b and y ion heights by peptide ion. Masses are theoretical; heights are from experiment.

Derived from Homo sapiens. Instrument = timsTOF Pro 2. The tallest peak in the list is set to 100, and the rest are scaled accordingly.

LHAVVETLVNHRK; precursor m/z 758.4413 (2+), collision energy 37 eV
303.214: 73 y2
322.187: 100 b3
520.324: 92 b5
766.468: 66 y6
867.516: 39 y7
996.559: 71 y8
1194.695: 57 y10
1265.732: 66 y11

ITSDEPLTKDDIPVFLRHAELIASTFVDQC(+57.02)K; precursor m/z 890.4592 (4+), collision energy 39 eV
398.687: 61 y6^2
417.198: 72 b4
435.202: 51 y3
449.210: 86 y7^2
528.245: 69 y9^2
546.241: 73 b5
550.229: 40 y4
608.291: 51 b11^2
641.329: 47 y11^2
643.293: 40 b6
649.297: 86 y5
664.833: 100 b12^2
796.366: 94 y6
809.898: 72 y14^2
836.427: 36 b15^2
857.425: 36 b8
897.413: 30 y7
984.445: 57 y8
985.520: 42 b9
1018.025: 56 y17^2
1055.483: 81 y9
1067.559: 34 y18^2
1116.086: 72 y19^2
1139.589: 31 b20^2
1172.628: 40 y20^2
1196.131: 47 b21^2
1215.574: 28 b11
1252.673: 39 b22^2
1281.651: 44 y11
1328.658: 27 b12

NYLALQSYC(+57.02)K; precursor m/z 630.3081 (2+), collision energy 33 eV
278.114: 100 b2
307.143: 92 y2
391.198: 66 b3
557.239: 38 y4
685.297: 93 y5
798.381: 79 y6
869.419: 56 y7
982.503: 86 y8

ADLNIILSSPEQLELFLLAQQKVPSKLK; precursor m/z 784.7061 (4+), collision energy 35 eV
414.198: 20 b4
527.282: 45 b5
572.377: 36 y5
620.393: 100 y11^2
640.366: 73 b6
676.935: 58 y12^2
753.451: 36 b7
799.540: 40 y7
927.599: 18 y8
928.074: 63 y16^2
992.104: 52 y17^2
1056.625: 75 y18^2
1105.151: 68 y19^2
1153.610: 24 b11
1192.183: 39 y21^2
1305.267: 38 y23^2

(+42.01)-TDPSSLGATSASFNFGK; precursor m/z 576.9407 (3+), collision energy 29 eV
385.695: 62 y7^2
429.211: 66 y8^2
465.246: 34 y4
479.735: 100 y9^2
600.306: 73 y12^2
699.346: 48 y6
700.315: 65 b7
771.352: 44 b8
857.415: 63 y8
872.400: 54 b9
958.463: 43 y9
959.432: 57 b10